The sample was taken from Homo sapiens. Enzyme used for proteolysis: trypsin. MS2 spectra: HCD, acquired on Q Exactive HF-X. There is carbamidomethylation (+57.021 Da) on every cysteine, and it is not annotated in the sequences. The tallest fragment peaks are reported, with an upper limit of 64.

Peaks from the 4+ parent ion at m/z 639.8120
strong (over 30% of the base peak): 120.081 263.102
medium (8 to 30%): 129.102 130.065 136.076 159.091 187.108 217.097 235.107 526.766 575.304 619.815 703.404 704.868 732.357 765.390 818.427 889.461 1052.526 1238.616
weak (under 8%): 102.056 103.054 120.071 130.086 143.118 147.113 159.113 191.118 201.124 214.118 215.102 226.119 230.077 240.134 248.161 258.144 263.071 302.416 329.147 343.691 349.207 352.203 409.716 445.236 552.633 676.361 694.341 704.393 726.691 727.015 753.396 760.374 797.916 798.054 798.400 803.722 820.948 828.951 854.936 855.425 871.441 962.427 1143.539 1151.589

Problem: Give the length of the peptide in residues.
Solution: Residue count: 22.

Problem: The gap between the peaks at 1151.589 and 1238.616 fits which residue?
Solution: Here the gap is 87.027, a match for serine (S) with its residue mass of 87.032.

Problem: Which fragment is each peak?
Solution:
y1: 147.113
y2: 248.161
y3: 349.207
y5: 575.304
y6: 703.404
y6²⁺: 352.203
y7: 818.427
y7²⁺: 409.716
y8: 889.461
y8²⁺: 445.236
y9: 1052.526
y9²⁺: 526.766
y10: 1151.589
y11: 1238.616
y11²⁺: 619.815
y12²⁺: 676.361
y13²⁺: 704.868
y14²⁺: 797.916
y15²⁺: 854.936
y18³⁺: 694.341
y19³⁺: 732.357
y20³⁺: 765.390
y21³⁺: 803.722
b2: 263.102
b8: 962.427
y1-H2O: 129.102
y1-NH3: 130.086
y6-NH3²⁺: 343.691
y8-H2O: 871.441
a2: 235.107
internal SV-CO: 159.113
internal SV: 187.108
internal LS: 201.124
internal VN: 214.118
internal DV: 215.102
internal ND: 230.077
internal EK-H2O: 240.134
internal EK: 258.144
internal DVN: 329.147
imm(E): 102.056
imm(F): 120.081
imm(Y): 136.076
imm(W): 159.091

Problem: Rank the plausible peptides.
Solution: FDVNDEKNWGLSVYADKPETTK
Conf.: 0.99

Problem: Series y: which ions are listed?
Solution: y1, y2, y3, y5, y6, y7, y8, y9, y10, y11, y12, y13, y14, y15, y18, y19, y20 and y21.

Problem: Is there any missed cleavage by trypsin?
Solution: Count: 1. Location: after K7.

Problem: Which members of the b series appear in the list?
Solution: b2 and b8.

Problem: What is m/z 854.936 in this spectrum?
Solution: m/z 854.936: y15²⁺, the last 15 residues (NWGLSVYADKPETTK), charge 2+.